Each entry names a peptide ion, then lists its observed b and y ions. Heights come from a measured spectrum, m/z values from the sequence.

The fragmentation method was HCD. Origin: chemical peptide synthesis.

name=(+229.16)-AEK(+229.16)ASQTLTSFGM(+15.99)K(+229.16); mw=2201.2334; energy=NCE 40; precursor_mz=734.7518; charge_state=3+
Peak m/z  Height (%)  assignment
301.207  20  b_1
376.276  60  y_1
394.258  15  b_3²⁺
429.776  17  b_4²⁺
430.250  24  b_2
473.292  35  b_5²⁺
537.321  83  b_6²⁺
580.333  16  y_3
587.845  100  b_7²⁺
644.387  49  b_8²⁺
694.911  37  b_9²⁺
727.401  7  y_4
738.427  16  b_10²⁺
787.508  13  b_3
814.433  4  y_5
840.472  12  b_12²⁺
858.545  11  b_4
915.481  9  y_6
945.577  9  b_5
1028.565  4  y_7
1073.635  15  b_6
1174.683  10  b_7
1287.767  5  b_8

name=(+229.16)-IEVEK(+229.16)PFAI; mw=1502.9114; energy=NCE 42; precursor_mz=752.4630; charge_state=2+
Peak m/z  Height (%)  assignment
132.102  1  y_1
203.139  3  y_2
343.254  51  b_1
350.207  3  y_3
447.260  11  y_4
472.297  100  b_2
529.337  31  b_5²⁺
571.365  41  b_3
577.863  7  b_6²⁺
651.397  18  b_7²⁺
686.916  5  b_8²⁺
700.408  60  b_4
804.518  15  y_5
933.561  6  y_6
1032.629  3  y_7
1057.666  1  b_5
1161.672  6  y_8

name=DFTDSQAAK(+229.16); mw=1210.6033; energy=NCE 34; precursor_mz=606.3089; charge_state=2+
Peak m/z  Height (%)  assignment
263.103  32  b_2
364.150  10  b_3
376.276  61  y_1
447.313  90  y_2
479.177  4  b_4
518.350  100  y_3
646.409  24  y_4
733.441  31  y_5
848.468  23  y_6

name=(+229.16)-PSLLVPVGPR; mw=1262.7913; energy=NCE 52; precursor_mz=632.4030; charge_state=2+
Peak m/z  Height (%)  assignment
175.119  29  y_1
272.172  15  y_2
329.193  16  y_3
414.255  70  b_2
428.262  5  y_4
525.314  30  y_5
527.339  100  b_3
624.383  7  y_6
640.423  65  b_4
737.467  5  y_7
739.492  15  b_5
850.551  2  y_8
937.583  3  y_9